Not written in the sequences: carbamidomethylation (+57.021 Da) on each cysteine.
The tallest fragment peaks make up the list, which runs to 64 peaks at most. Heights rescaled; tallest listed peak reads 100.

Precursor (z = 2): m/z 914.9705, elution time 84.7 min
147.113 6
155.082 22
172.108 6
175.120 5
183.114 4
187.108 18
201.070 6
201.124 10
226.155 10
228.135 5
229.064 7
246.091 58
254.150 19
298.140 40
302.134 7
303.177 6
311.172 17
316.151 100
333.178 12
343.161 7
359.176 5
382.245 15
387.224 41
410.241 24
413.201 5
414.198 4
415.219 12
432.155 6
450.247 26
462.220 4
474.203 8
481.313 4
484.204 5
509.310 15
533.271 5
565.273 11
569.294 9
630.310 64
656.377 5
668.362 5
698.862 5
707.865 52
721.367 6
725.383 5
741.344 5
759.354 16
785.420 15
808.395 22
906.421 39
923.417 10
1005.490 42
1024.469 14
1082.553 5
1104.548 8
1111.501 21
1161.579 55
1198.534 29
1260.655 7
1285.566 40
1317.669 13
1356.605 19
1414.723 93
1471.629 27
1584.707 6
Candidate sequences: {"LSDVPGVGVVFEPAEGEK": 0.99}
Modified residues: none
Chemical formula: C82H129N19O28
Precursor mass error: +0.5 ppm
Bonds covered: 14 of 17
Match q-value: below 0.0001
Protein: Isoleucine--tRNA ligase (ileS, A1B835)
Location: 940-957
Taxon: Paracoccus denitrificans
Neutral mass: 1827.926 Da
Order taken from the database: L1-S2, P13-A14, G16-E17
Interpreted peaks:
316.151 b3
1414.723 y14
630.310 y6
1161.579 y11
707.865 y14++
1005.490 y9
387.224 a4
298.140 b3-H2O
906.421 y8
410.241 PGVGV internal
155.082 PG internal
254.150 VPG internal
311.172 PGVG internal
759.354 y7
509.310 PGVGVV internal
1317.669 y13
415.219 b4
333.178 y3
201.124 b2
569.294 b6
1260.655 y12
302.134 SDV internal
147.113 y1
668.362 b7
741.344 y7-H2O
484.204 PAEGE internal
725.383 b8
698.862 y14-H2O++
183.114 b2-H2O
462.220 y4
Apparently also in the isolation window: MNIDASSSTDSGVDFGAR (2+, m/z 915.40): y1 175.120, b2 246.091, y3 303.177, b3 359.176, y4 450.247, b4 474.203, y5 565.273, y7 721.367, y8 808.395, y9 923.417, y10 1024.469, y11 1111.501, y12 1198.534, y13 1285.566, y14 1356.605, y15 1471.629, y16 1584.707

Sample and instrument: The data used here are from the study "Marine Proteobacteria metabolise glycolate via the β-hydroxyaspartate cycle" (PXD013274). Taxon: Paracoccus denitrificans PD1222. Conditions of this sample: strain: PD1222; material: cells; time: mid-exponential phase; extract: SDS lysate, tryptic peptides (SP3). The enzyme used for digestion was trypsin. The experiment used Q Exactive as its mass spectrometer.